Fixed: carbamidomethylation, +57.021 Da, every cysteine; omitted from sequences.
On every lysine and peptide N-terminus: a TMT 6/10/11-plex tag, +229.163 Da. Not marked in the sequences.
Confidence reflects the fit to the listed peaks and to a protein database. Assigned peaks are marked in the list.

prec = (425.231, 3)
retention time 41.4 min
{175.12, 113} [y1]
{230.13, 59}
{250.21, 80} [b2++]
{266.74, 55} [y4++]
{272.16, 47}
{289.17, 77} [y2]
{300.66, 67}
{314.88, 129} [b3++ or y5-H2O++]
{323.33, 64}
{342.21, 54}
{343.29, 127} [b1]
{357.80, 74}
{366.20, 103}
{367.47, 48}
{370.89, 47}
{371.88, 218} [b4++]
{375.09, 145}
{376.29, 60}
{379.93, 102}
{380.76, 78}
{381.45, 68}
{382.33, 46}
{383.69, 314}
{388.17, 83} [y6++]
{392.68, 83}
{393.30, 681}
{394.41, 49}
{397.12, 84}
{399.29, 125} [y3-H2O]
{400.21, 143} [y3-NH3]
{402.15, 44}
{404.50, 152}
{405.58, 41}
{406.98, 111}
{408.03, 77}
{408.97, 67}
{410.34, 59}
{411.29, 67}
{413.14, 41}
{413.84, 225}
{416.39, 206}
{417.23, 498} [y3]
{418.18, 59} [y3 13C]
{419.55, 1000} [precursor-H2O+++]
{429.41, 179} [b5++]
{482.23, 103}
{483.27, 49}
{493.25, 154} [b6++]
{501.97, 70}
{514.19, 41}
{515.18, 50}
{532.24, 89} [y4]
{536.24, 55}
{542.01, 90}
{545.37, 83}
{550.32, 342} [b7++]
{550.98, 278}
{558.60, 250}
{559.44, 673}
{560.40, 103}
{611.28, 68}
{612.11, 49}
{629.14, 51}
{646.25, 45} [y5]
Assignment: IRENDQNR
Assignment confidence: high
Next best: none in contention
Backbone bonds with an ion: 7 of 7 | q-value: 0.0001 | Protein's organism: Rattus norvegicus | Order not fixed by the main ion series: none

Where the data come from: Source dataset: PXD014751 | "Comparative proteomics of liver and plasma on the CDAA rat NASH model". This one is from Rattus norvegicus. The proteins were cleaved with trypsin. The fragmentation method was CID, and the measurements were made on Orbitrap Fusion Lumos. Expect fragment mass errors of up to 0.5 m/z.